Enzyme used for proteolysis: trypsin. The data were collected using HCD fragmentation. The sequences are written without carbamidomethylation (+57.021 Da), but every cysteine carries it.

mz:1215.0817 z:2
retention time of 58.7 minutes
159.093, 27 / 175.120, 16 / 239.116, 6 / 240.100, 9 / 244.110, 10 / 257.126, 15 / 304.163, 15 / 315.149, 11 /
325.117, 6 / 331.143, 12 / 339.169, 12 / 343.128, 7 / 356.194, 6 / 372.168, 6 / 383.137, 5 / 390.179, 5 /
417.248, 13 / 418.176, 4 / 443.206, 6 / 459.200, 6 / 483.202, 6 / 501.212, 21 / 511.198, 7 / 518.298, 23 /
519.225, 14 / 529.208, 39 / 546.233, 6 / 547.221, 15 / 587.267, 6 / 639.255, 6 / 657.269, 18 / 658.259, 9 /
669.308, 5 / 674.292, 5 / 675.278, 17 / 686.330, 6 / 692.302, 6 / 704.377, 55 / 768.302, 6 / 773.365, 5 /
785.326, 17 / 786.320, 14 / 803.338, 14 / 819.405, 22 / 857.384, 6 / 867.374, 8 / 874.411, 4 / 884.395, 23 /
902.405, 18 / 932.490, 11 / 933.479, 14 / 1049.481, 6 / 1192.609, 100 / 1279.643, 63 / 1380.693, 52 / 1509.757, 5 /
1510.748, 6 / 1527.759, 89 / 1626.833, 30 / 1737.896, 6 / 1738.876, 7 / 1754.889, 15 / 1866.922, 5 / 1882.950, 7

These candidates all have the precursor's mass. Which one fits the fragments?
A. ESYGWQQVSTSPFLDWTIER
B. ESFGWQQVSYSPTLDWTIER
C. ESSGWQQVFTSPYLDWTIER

The answer is ESSGWQQVFTSPYLDWTIER, option C. A count of matched b and y ions gives 7 for A, 9 for B and 19 for C.

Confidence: 0.99
Ions assigned: 175.120 y1 +R | 304.163 y2 +E | 417.248 y3 +I | 518.298 y4 +T | 704.377 y5 +W | 819.405 y6 +D | 932.490 y7 +L | 1192.609 y9 +PY | 1279.643 y10 +S | 1380.693 y11 +T | 1527.759 y12 +F | 1626.833 y13 +V | 1754.889 y14 +Q | 1882.950 y15 +Q | 547.221 b5 | 675.278 b6 +Q | 803.338 b7 +Q | 902.405 b8 +V | 1049.481 b9 +F | 1509.757 y12-H2O | 343.128 b4-H2O | 529.208 b5-H2O | 657.269 b6-H2O | 785.326 b7-H2O | 884.395 b8-H2O | 519.225 a5 | 874.411 a8 | 244.110 int(GW) | 257.126 int(QQ) | 315.149 int(WQ) | 331.143 int(SGW) | 356.194 int(QQV) | 372.168 int(GWQ) | 418.176 int(SSGW) | 443.206 int(WQQ) | 459.200 int(SGWQ) | 159.093 W immonium | 1510.748 y12-H2O isotope